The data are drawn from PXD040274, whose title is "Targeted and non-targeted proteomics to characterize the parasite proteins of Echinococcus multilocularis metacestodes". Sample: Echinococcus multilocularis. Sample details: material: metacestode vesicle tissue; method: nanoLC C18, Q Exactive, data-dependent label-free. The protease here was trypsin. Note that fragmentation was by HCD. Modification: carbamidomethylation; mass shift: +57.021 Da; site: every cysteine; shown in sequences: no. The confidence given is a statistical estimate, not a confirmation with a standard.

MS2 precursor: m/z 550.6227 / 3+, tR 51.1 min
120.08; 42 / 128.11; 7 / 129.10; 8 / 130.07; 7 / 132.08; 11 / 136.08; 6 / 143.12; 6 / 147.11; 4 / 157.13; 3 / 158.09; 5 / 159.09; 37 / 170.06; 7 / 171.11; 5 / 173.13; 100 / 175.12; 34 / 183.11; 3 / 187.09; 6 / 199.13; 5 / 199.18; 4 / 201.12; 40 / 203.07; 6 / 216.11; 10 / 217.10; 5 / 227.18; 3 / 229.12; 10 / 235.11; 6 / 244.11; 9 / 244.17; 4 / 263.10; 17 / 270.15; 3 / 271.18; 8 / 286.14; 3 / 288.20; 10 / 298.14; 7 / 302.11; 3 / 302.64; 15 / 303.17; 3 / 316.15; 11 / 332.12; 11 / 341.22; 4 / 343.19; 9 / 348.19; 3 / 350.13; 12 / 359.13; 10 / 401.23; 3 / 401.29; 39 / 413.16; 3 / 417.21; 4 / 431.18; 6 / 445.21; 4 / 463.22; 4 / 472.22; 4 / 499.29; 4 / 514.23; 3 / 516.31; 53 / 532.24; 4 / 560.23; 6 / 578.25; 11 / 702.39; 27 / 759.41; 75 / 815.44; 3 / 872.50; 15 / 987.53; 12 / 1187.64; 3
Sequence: SIFDSLDIGWDLLR
Estimated probability: 99%
Modifications: none; Calculated mass: 1648.8461 Da; Bond coverage: 11 of 13; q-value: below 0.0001; Protein: Vacuolar proton pump subunit B (EmuJ_001077900, A0A068YLI8); Organism: Echinococcus multilocularis; Precursor neutral mass: 1648.846 Da; Order taken from the database: S1-I2, S5-L6
Marked peaks:
120.08,imm F
143.12,int IG-CO
158.09,y1-NH3+
159.09,imm W
171.11,int IG
173.13,a2+
175.12,y1+
183.11,b2-H2O+
199.18,int LL-CO
201.12,b2+
203.07,int DS
216.11,int GW-CO
227.18,int LL
229.12,int LD
235.11,int FD-CO
244.11,int GW
263.10,int FD
271.18,y2-NH3+
286.14,int DIG
288.20,y2+
298.14,int DSL-H2O
302.11,int WD
316.15,int DSL
332.12,int FDS-H2O
343.19,y5-NH3++
348.19,b3+
350.13,int FDS
359.13,int GWD
401.29,y3+
431.18,int DSLD
445.21,b4-H2O+
463.22,b4+
472.22,int DIGW
499.29,y4-NH3+
516.31,y4+
532.24,b5-H2O+
702.39,y5+
759.41,y6+
872.50,y7+
987.53,y8+
1187.64,y10+